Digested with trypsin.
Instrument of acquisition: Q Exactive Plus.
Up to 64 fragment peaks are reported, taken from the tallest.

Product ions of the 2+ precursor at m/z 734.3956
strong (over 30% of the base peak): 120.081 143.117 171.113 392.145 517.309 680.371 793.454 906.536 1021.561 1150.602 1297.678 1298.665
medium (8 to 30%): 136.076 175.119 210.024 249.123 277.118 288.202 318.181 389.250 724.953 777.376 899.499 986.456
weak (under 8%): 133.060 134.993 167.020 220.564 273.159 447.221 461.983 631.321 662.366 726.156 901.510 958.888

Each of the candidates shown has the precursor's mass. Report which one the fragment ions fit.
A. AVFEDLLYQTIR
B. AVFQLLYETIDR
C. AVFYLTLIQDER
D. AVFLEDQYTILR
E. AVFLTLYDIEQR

The answer is A, AVFEDLLYQTIR.

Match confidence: very strong
Marked peaks: 120.081 = F immonium, 136.076 = Y immonium, 143.117 = a(2), 171.113 = b(2), 175.119 = y(1), 249.123 = FE-CO internal, 277.118 = FE internal, 288.202 = y(2), 318.181 = b(3), 389.250 = y(3), 392.145 = FED internal, 447.221 = b(4), 517.309 = y(4), 662.366 = y(5)-H2O, 680.371 = y(5), 793.454 = y(6), 906.536 = y(7), 1021.561 = y(8), 1150.602 = y(9), 1297.678 = y(10)